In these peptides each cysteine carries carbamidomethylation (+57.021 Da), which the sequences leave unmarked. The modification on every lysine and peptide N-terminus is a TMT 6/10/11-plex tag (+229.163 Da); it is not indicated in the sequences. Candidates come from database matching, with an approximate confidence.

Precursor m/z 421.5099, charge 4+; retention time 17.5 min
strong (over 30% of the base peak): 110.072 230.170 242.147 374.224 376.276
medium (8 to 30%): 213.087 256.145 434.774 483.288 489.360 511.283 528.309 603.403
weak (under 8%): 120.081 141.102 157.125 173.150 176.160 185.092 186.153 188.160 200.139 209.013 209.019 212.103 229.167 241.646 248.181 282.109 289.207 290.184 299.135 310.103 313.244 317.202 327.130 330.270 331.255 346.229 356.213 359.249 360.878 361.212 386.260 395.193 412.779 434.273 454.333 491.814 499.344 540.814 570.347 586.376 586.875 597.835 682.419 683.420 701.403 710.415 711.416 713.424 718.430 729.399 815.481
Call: SGHKPDNIK
Certainty: 99%
PTMs: only the fixed ones
Molecular formula: C66[13C]12H130N17[15N]3O20
Calculated mass: 1682.0084 Da
Error: +1.2 ppm
Share of listed intensity explained: 75%
Bonds covered: 8 of 8
Protein match: ATP-dependent translocase ABCB1 (ABCB1, P08183)
Location: 381-389
Protein's organism: Homo sapiens
Labelled peaks:
110.072	imm. H
185.092	internal PD-CO
213.087	internal PD
230.170	cleaved tag
256.145	b3^2
289.207	a1
290.184	b4^3
317.202	b1
327.130	internal PDN
346.229	a2
356.213	b2-H2O
359.249	y1-NH3
360.878	b6^3
361.212	b6^3+i
374.224	b2
376.276	y1
434.774	b4^2
483.288	a3
489.360	y2
511.283	b3
540.814	b6^2
570.347	internal KPD
586.376	y3-NH3
586.875	y6^2
597.835	b7^2
603.403	y3
701.403	y4-NH3
718.430	y4
815.481	y5

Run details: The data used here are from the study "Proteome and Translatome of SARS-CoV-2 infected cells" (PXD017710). The sample was sourced from Homo sapiens. Experimental condition: run type: fraction series; material: cells; fraction: 7. The sample was digested using trypsin. Fragmentation by HCD; spectra measured on Q Exactive HF.